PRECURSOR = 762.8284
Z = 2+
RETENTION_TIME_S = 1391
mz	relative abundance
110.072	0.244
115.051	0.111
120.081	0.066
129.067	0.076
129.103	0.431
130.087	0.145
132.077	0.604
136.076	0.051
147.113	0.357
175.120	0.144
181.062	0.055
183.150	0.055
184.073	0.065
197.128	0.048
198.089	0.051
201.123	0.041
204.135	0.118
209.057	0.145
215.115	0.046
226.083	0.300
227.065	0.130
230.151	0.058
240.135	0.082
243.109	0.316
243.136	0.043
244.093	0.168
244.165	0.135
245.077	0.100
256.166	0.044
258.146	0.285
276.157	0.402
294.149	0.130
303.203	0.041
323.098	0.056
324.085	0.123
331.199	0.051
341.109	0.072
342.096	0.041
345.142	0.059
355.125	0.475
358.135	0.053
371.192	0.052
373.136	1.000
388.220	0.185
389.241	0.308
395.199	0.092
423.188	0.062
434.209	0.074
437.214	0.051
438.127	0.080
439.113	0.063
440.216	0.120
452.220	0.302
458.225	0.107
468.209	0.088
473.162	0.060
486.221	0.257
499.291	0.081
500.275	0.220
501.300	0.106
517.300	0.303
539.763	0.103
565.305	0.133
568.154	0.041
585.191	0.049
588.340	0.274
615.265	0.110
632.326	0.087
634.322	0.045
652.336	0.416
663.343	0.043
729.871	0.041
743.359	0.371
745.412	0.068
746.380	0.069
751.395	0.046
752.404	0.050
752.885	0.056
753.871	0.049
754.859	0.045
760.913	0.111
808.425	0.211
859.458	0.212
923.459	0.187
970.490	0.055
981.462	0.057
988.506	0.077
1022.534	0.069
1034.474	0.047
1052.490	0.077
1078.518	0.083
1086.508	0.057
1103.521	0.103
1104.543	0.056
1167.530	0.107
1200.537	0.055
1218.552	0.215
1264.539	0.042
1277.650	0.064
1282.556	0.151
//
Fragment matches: 147.11 = y1 | 294.15 = y2 | 395.20 = y3 | 452.22 = y4 | 565.31 = y5 | 652.34 = y6 | 751.40 = y7 | 808.43 = y8 | 923.46 = y9 | 1052.49 = y10 | 1167.53 = y11 | 1282.56 = y12 | 243.11 = b2 | 358.14 = b3 | 473.16 = b4 | 129.10 = y1-H2O | 130.09 = y1-NH3 | 230.15 = y2-CH4SO | 331.20 = y3-CH4SO | 388.22 = y4-CH4SO | 434.21 = y4-H2O | 588.34 = y6-CH4SO | 634.32 = y6-H2O | 859.46 = y9-CH4SO | 1034.47 = y10-H2O | 1103.52 = y11-CH4SO | 1218.55 = y12-CH4SO | 1264.54 = y12-H2O | 226.08 = b2-NH3 | 341.11 = b3-NH3 | 215.12 = a2 | 240.14 = internal-SLG-H2O | 258.15 = internal-SLG
Candidates, best first:
  NQDDEDGVSLGTM[Oxidation]K 0.99
Formula: C59H97N17O28S; Precursor mass error: +0.8 ppm; Cleavages seen: 12 of 13; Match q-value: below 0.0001; Neutral mass: 1523.642 Da; Order not shown by the fragments: N1-Q2

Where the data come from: Enzyme used for proteolysis: trypsin. Spectra were acquired by HCD fragmentation.